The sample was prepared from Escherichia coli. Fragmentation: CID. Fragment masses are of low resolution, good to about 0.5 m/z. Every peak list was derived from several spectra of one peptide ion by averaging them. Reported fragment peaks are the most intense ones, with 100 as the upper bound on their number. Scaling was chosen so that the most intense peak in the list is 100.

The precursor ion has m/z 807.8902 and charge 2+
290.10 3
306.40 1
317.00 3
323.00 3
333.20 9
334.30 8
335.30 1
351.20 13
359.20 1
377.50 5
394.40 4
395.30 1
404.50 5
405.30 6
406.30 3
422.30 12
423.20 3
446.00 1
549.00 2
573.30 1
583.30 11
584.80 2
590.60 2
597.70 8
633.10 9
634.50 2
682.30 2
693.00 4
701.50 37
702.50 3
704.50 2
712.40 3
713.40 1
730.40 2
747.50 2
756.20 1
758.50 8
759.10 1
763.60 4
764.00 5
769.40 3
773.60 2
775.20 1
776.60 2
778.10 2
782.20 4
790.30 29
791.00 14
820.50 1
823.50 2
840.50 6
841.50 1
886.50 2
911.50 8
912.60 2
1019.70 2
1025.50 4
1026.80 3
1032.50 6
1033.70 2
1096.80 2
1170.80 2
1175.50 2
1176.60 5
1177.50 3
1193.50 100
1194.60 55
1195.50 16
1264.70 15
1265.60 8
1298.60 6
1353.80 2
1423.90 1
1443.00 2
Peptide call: VNHAPANAQEHEAAR
Est. probability: 0.99
Monoisotopic mass: 1613.7659 Da
Share of listed intensity explained: 67%
Bond coverage: 9 of 14
Taxon: Escherichia coli
Explained peaks:
583.30,y(5)
712.40,y(6)
840.50,y(7)
911.50,y(8)
1025.50,y(9)
1193.50,y(11)
597.70,y(11)^2
1264.70,y(12)
633.10,y(12)^2
701.50,y(13)^2
351.20,b(3)
422.30,b(4)
1032.50,b(10)
1298.60,b(12)
1175.50,y(11)-H2O
1176.60,y(11)-NH3
333.20,b(3)-H2O
405.30,b(4)-NH3
573.30,b(6)-NH3
747.50,a(8)
423.20,b(4) 13C
713.40,y(6) 13C
841.50,y(7) 13C
912.60,y(8) 13C
1033.70,b(10) 13C
1177.50,y(11)-NH3 13C
1194.60,y(11) 13C
1265.60,y(12) 13C